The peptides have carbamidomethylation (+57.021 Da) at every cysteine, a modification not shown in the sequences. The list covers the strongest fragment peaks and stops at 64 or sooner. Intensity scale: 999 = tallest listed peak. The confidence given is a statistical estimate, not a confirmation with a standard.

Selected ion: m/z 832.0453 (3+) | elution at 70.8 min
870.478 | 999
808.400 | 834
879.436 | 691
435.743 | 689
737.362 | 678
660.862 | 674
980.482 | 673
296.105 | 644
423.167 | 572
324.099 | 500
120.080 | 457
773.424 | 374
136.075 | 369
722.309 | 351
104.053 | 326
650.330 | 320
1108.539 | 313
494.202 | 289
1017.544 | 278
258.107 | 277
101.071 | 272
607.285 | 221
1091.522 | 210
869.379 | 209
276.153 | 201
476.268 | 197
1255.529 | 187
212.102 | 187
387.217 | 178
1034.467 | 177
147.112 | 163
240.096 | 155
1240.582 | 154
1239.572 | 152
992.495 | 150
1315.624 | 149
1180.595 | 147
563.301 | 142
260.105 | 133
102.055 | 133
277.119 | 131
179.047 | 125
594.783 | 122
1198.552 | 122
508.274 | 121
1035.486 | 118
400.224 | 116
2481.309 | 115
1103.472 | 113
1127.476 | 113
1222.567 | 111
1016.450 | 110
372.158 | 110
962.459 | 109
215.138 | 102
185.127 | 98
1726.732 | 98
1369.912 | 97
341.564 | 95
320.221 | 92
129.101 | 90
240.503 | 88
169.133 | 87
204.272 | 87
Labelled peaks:
- 808.400: y8
- 879.436: y9
- 737.362: y7
- 980.482: y10
- 296.105: a2
- 423.167: b3
- 324.099: b2
- 120.080: Imm-F
- 136.075: Imm-Y
- 722.309: b6
- 104.053: Imm-M
- 650.330: y6
- 1108.539: y11
- 494.202: b4
- 258.107: internal EQ
- 101.071: Imm-Q
- 607.285: b5
- 1091.522: y11-NH3
- 869.379: b7
- 276.153: y2
- 476.268: y4
- 1255.529: b10
- 147.112: y1
- 240.096: internal EQ-H2O
- 1240.582: y12 isotope
- 1239.572: y12
- 563.301: y5
- 260.105: internal MQ
- 102.055: Imm-E
- 185.127: internal AL
- 129.101: y1-H2O
Putative peptide: CYVALDFEQEMQTAASSSSLEK (confidence 99%)
PTMs: only the fixed ones; Share of listed intensity explained: 61%; Measured neutral mass: 2493.114 Da; Peptide ends: one end was not made by the enzyme; Order not fixed by the main ion series: C1-Y2, E8-E10, S19-L20

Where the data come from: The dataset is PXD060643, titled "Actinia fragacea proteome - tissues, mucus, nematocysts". This one is from Actinia fragacea. Experimental condition: extract: SDT buffer protein extract, trypsin digest. Digested with trypsin. Which instrument? Q Exactive HF.